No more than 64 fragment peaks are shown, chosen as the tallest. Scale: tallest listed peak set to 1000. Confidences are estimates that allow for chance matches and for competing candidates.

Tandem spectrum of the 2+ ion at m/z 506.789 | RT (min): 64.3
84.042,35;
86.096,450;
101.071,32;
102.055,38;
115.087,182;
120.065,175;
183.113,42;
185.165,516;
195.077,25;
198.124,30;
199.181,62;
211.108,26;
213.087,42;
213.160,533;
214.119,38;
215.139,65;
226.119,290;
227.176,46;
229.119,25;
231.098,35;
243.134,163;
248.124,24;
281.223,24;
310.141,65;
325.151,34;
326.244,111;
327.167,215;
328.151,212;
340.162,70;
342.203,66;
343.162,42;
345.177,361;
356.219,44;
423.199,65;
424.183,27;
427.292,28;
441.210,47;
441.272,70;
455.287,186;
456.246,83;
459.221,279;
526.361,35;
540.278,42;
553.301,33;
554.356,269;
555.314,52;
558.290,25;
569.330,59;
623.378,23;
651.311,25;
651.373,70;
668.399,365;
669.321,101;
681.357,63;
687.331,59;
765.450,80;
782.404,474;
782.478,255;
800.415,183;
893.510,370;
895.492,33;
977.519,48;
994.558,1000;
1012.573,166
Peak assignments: y1 at 120.07; y2 at 248.12; y3 at 345.18; y4 at 459.22; y5 at 558.29; y6 at 687.33; y7 at 800.42; b2 at 213.16; b3 at 326.24; b4 at 455.29; b5 at 554.36; b6 at 668.40; b7 at 765.45; b8 at 893.51; y1-H2O at 102.06; y2-NH3 at 231.10; y3-H2O at 327.17; y3-NH3 at 328.15; y4-H2O at 441.21; y5-H2O at 540.28; y6-H2O at 669.32; y7-H2O at 782.40; y8-H2O at 895.49; b6-NH3 at 651.37; a2 at 185.17; a4 at 427.29; a5 at 526.36; p at 1012.57; internal-PQ-CO at 198.12; internal-LI-CO at 199.18; internal-EV-H2O at 211.11; internal-VN at 214.12; internal-IE-CO at 215.14; internal-PQ at 226.12; internal-LI at 227.18; internal-EV at 229.12; internal-IE at 243.13; internal-EVN-H2O at 325.15; internal-NPQ at 340.16; internal-IEV at 342.20; internal-EVN at 343.16; internal-LIE at 356.22; internal-IEVN at 456.25; immonium L/I at 86.10; immonium Q at 101.07
Peptide candidates: {"VLIEVNPQT": 0.99}
Chemical formula: C45H77N11O15 | Calculated monoisotopic mass: 1011.5601 Da | Cleavages seen: 7 of 8 | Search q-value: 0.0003 | Protein match: Ribosomal RNA small subunit methyltransferase NEP1 (EMG1, Q92979) | Protein positions: 116-124 | Taxon: Homo sapiens | Observed mass: 1011.563 Da | Order not fixed by the main ion series: V1-L2

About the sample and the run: The sample analysed here came from Homo sapiens. Recorded for this sample: run type: fraction series; strain: SK-N-MC expressing HLA-A*02:01; material: cells; health: Ewing sarcoma; treatment: untreated; extract: HLA class I peptides (bb7.2 immunoprecipitation); fraction: 7. These are peptides measured without any protease digest. Instrument used: Orbitrap Fusion.